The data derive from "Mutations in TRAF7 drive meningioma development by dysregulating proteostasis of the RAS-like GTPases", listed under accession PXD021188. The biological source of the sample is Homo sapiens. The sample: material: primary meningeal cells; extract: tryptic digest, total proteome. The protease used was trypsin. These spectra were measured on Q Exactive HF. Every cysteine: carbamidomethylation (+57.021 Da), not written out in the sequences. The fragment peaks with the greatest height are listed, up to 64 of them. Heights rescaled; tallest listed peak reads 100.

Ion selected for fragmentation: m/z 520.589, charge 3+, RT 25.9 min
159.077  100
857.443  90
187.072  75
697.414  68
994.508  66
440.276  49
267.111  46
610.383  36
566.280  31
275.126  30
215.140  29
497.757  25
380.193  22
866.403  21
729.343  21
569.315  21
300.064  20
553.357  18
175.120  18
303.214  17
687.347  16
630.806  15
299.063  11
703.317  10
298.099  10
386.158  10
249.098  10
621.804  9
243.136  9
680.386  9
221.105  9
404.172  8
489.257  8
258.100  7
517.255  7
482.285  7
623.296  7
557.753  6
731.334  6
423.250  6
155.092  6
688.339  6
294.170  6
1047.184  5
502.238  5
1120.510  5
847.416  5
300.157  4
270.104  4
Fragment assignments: 303.214 -> y2 | 440.276 -> y3 | 553.357 -> y4 | 610.383 -> y5 | 697.414 -> y6 | 857.443 -> y7 | 994.508 -> y8 | 497.757 -> y8++ | 566.280 -> y9++ | 630.806 -> y10++ | 687.347 -> y11++ | 187.072 -> b2 | 300.157 -> b3 | 703.317 -> b6 | 423.250 -> y3-NH3 | 680.386 -> y6-NH3 | 621.804 -> y10-H2O++ | 159.077 -> a2 | 215.140 -> EI-CO internal | 243.136 -> EI internal | 249.098 -> EH-H2O internal | 267.111 -> EH internal | 270.104 -> HC-CO internal | 275.126 -> HH internal | 294.170 -> HR internal | 298.099 -> HC internal | 380.193 -> IEH internal | 386.158 -> EHH-H2O internal | 404.172 -> EHH internal | 517.255 -> IEHH internal
Sequences that fit:
  GEIEHHCSGLHRK	secure
Modified residues: only the fixed ones | Explained intensity: 81% | Backbone bonds with an ion: 10 of 12 | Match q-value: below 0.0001 | Protein: Golgi apparatus protein 1 (GLG1, Q92896) | Observed mass: 1558.745 Da